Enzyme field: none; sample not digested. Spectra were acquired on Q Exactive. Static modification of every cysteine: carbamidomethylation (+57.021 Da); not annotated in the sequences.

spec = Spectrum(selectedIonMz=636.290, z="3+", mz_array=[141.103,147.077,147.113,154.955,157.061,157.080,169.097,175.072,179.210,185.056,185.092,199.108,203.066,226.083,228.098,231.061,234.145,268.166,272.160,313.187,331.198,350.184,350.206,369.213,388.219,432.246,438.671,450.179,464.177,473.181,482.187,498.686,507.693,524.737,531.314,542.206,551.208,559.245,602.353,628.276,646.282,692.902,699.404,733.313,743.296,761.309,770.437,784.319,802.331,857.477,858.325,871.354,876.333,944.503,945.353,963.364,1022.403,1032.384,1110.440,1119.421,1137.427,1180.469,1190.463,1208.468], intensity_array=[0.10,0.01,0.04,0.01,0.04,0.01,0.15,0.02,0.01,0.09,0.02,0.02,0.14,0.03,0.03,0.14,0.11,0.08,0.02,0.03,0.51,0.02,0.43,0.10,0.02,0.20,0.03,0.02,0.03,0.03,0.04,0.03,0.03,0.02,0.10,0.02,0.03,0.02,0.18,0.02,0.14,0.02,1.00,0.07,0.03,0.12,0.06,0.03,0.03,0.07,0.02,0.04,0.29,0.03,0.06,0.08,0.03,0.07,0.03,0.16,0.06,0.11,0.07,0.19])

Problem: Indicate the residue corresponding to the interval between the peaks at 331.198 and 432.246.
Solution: The difference is 101.048, which corresponds to threonine (T), residue mass 101.048.

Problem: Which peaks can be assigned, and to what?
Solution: y_1 +K at 147.113, y_2 +S at 234.145, y_3 +P at 331.198, y_4 +T at 432.246, y_5 +V at 531.314, y_6 +A at 602.353, y_7 +P at 699.404, y_7^2+ at 350.206, y_8 +A at 770.437, y_9 +S at 857.477, y_10 +S at 944.503, b_2 +DD at 231.061, b_7 at 761.309, b_8 +D at 876.333, b_8^2+ at 438.671, b_9 +S at 963.364, b_9^2+ at 482.187, b_11 +SS at 1137.427, b_12 +A at 1208.468, y_3-H2O at 313.187, b_7-H2O at 743.296, b_8-H2O at 858.325, b_9-H2O at 945.353, b_9-H2O^2+ at 473.181, b_10-H2O at 1032.384, b_11-H2O at 1119.421, b_12-H2O at 1190.463, a_2 at 203.066, a_7 at 733.313, a_12 at 1180.469, AP-CO internal at 141.103, SS-CO internal at 147.077, SS-H2O internal at 157.061, AP internal at 169.097, SS internal at 175.072, PS internal at 185.092, TP internal at 199.108, PAV internal at 268.166, AVT internal at 272.160, PAVT internal at 369.213

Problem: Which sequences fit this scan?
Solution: DDSGRETDSSSAPAVTPSK
How sure: 99%

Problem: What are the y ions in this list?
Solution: y1, y2, y3, y4, y5, y6, y7, y8, y9 and y10.

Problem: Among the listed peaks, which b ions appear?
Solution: b2, b7, b8, b9, b11 and b12.

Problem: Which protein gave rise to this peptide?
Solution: Ubiquitin carboxyl-terminal hydrolase 14 (Usp14, Q9JMA1, Mus musculus), residues 220 to 238.

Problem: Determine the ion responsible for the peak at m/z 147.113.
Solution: That peak, m/z 147.113, is y_1: the last residue (K), charge 1+.